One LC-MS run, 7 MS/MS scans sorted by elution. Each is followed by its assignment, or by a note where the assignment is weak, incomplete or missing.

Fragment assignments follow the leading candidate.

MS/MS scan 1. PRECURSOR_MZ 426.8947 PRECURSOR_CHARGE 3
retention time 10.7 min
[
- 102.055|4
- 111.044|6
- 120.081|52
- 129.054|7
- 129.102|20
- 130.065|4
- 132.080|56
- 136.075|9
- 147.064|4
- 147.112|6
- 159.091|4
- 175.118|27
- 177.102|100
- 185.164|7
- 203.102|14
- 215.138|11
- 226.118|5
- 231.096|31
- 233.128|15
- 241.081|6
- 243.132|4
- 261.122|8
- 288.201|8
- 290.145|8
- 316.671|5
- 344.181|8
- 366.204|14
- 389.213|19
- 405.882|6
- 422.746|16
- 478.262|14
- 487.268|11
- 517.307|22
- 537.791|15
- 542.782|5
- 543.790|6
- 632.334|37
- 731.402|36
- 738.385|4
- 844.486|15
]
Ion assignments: 102.06 = immonium E, 120.08 = immonium F, 175.12 = y1, 177.10 = a1, 203.10 = internal-TE-CO, 215.14 = internal-EI-CO, 231.10 = internal-TE, 243.13 = internal-EI, 290.15 = y2, 316.67 = y5 2+, 344.18 = internal-TEI, 366.20 = y6 2+, 389.21 = y3, 422.75 = y7 2+, 478.26 = y8-H2O 2+, 487.27 = y8 2+, 517.31 = y4, 537.79 = y9 2+, 632.33 = y5, 731.40 = y6, 844.49 = y7
Suggested sequence: [+57.0215]-FTEIVDKVDR (confidence 85%); or something unlisted (confidence 15%)
Molecular formula: C56H91N15O19 | Cleavages seen: 9 of 9 | Observed mass: 1277.662 Da

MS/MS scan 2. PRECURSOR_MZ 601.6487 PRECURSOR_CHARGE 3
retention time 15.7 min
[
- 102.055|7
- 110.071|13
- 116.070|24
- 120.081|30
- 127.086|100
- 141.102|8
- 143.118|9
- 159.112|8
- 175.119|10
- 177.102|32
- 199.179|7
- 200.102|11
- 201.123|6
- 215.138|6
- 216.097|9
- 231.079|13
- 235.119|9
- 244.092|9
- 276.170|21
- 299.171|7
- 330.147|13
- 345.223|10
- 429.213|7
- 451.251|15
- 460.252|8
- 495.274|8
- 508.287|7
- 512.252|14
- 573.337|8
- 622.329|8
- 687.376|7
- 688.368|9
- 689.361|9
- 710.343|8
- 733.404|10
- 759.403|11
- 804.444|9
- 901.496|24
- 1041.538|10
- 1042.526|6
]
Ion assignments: 102.06 = immonium E, 110.07 = immonium H, 120.08 = immonium F, 175.12 = y1, 216.10 = a2, 244.09 = b2, 508.29 = y4, 710.34 = y6, 1041.54 = y9
Suggested sequence: NEVAPHIFAISDVAYR as its M+1 isotope (confidence 65%); or something unlisted (confidence 35%)
Observed mass: 1801.924 Da (M+1 peak)

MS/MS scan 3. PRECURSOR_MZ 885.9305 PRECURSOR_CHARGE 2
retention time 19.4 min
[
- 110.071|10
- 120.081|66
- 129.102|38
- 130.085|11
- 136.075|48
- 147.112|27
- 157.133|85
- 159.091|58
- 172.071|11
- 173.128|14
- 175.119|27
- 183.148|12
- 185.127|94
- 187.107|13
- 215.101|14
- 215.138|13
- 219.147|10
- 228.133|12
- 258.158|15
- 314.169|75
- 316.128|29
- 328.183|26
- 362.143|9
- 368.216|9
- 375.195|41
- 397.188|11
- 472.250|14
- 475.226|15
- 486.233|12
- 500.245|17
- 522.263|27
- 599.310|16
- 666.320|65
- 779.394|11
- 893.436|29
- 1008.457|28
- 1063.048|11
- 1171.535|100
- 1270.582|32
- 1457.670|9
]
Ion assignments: 120.08 = immonium F, 129.10 = y1-H2O, 130.09 = y1-NH3, 136.08 = immonium Y, 147.11 = y1, 157.13 = a2, 159.09 = immonium W, 172.07 = internal-GN, 185.13 = b2, 228.13 = internal-NI, 314.17 = b3, 316.13 = internal-EW, 375.20 = y4, 472.25 = a4, 500.25 = b4, 522.26 = y5, 599.31 = b5, 666.32 = y7, 779.39 = y8, 893.44 = y9, 1008.46 = y10, 1171.54 = y11, 1270.58 = y12
Suggested sequence: ALEWVYN[+0.9840]NIGSFGGNK as its M+1 isotope (confidence 90%)
Molecular formula: C81H116N20O25 | Cleavages seen: 11 of 15 | Observed mass: 1769.846 Da (M+1 peak)

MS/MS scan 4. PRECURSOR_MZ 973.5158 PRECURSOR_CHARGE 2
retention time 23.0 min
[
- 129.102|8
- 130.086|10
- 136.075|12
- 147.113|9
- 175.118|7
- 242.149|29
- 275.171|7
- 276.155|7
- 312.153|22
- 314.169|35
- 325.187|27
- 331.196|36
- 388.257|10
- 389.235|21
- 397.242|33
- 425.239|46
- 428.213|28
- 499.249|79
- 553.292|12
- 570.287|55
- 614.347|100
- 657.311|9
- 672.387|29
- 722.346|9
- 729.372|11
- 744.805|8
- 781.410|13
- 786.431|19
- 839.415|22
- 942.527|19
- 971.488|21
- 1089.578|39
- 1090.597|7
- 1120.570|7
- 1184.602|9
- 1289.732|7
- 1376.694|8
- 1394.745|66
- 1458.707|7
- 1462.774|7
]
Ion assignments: 129.10 = y1-H2O, 130.09 = y1-NH3, 147.11 = y1, 276.16 = y2, 314.17 = b3, 389.24 = y3, 397.24 = internal-PSVL, 428.21 = b4, 499.25 = b5, 570.29 = b6, 657.31 = b7, 672.39 = y6, 786.43 = y7, 839.42 = b9-H2O, 942.53 = y9, 1089.58 = y10, 1289.73 = y12, 1458.71 = b15
Suggested sequence: [+27.9949]-TALNAASTVFGVNPSVLEK (confidence 90%)
Molecular formula: C86H140N22O29 | Cleavages seen: 13 of 18 | Source protein: Myosin-2 heavy chain (mhcA, P08799) | Observed mass: 1945.017 Da

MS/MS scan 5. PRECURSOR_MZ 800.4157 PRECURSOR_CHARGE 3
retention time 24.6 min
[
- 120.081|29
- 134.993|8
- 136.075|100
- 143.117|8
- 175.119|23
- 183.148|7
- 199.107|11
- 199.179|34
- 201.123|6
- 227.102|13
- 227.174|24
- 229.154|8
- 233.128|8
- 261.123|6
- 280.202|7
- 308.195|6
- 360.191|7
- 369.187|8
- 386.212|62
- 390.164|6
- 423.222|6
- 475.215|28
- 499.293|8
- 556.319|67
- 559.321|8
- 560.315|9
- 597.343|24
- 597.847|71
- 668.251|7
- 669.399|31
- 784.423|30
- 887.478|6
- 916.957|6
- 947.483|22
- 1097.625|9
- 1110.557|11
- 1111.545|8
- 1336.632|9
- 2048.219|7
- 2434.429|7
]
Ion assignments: 120.08 = immonium F, 136.08 = immonium Y, 175.12 = y1, 199.11 = internal-TP, 199.18 = a2, 227.10 = internal-PE, 227.17 = b2, 233.13 = internal-PY-CO, 261.12 = internal-PY, 360.19 = internal-PYV, 369.19 = y3-NH3, 386.21 = y3, 390.16 = internal-PEY, 475.22 = internal-PYVD, 499.29 = y4, 556.32 = y5, 668.25 = internal-PEYYD, 669.40 = y6, 784.42 = y7, 947.48 = y8, 1110.56 = y9, 1336.63 = y11
Suggested sequence: LIFPYVDITPEYYDLGLPNR as its M+1 isotope (confidence 99%)
Molecular formula: C115H168N24O32 | Cleavages seen: 10 of 19 | Source protein: Isocitrate dehydrogenase [NADP], mitochondrial (idhM, Q75JR2) | Observed mass: 2398.225 Da (M+1 peak)

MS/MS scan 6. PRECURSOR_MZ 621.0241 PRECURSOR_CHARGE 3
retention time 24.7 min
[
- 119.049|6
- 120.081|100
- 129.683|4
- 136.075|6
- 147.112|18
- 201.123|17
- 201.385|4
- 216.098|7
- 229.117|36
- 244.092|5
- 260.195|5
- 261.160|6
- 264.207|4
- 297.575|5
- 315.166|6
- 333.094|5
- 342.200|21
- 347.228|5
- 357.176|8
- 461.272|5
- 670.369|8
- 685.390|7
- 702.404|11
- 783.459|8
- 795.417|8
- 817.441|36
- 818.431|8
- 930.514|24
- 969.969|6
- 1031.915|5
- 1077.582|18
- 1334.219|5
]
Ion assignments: 120.08 = immonium F, 147.11 = y1, 201.12 = a2, 216.10 = internal-SQ, 229.12 = b2, 244.09 = internal-DQ, 260.20 = y2, 261.16 = internal-LF, 315.17 = internal-LNS, 342.20 = b3, 347.23 = y3, 357.18 = internal-LDQ, 461.27 = y4, 670.37 = b6, 685.39 = y6-NH3, 702.40 = y6, 783.46 = b7, 817.44 = y7, 930.51 = b8, 1077.58 = y9
Suggested sequence: VEILSQLFLDQLNSLK as its M+1 isotope (confidence 99%)
Molecular formula: C85H142N20O26 | Cleavages seen: 11 of 15 | Source protein: Tetratricopeptide-like helical domain-containing protein (DDB_G0275075, Q869X1) | Observed mass: 1860.050 Da (M+1 peak)

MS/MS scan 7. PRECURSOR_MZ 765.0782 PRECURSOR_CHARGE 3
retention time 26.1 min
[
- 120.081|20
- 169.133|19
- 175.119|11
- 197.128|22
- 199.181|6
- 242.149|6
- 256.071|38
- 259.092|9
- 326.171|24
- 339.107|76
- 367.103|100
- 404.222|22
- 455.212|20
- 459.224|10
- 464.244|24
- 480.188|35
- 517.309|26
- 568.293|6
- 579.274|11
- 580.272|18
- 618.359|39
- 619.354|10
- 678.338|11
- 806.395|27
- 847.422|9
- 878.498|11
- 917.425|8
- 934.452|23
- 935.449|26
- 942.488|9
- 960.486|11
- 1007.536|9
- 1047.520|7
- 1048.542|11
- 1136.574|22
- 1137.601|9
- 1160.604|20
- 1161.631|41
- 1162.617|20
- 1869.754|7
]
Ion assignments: 120.08 = immonium F, 175.12 = y1, 197.13 = b2-H2O, 326.17 = internal-PVE, 404.22 = y3, 455.21 = internal-PVEE, 517.31 = y4, 568.29 = internal-PVEEL, 618.36 = y5, 847.42 = b8, 878.50 = y7, 942.49 = b9-H2O, 1007.54 = y8, 1136.57 = y9
Suggested sequence: ITGM[+15.9949]LLDSLPVEELFTLTQR as its M+1 isotope (confidence 90%)
Molecular formula: C102H170N24O33S | Cleavages seen: 8 of 19 | Source protein: Polyadenylate-binding protein 1-A (pabpc1A, Q54BM2) | Observed mass: 2292.213 Da (M+1 peak)

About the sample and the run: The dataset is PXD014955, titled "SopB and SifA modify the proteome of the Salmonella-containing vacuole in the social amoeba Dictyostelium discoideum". Species in the dataset: Dictyostelium discoideum and Salmonella enterica subsp. enterica serovar Typhimurium str. 14028S. Sample details: fraction: gel slice 5. Digestion enzyme: trypsin. Fragmentation: HCD; instrument: Q Exactive.